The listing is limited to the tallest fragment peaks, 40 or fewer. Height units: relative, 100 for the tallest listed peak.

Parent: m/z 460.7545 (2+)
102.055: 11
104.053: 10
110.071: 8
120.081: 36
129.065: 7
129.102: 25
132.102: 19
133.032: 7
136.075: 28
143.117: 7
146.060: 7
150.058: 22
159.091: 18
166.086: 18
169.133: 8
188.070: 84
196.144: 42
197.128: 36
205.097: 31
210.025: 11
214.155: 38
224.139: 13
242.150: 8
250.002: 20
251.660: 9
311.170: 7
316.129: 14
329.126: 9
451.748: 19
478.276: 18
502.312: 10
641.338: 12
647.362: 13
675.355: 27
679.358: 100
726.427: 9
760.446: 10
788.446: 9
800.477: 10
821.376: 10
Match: no confident match

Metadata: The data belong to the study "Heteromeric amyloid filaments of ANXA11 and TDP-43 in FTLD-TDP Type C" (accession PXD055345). The sample originates from Homo sapiens. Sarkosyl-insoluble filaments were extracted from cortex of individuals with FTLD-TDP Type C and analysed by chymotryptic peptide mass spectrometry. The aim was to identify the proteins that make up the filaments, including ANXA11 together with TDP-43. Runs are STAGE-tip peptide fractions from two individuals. Experimental condition: material: prefrontal cortex, sarkosyl-insoluble filament extract; clinical group: FTLD-TDP type C; extract: sarkosyl-insoluble, chymotrypsin digest; fraction: 1. The digest was prepared with chymotrypsin. Instrument = Q Exactive Plus; fragmentation = HCD.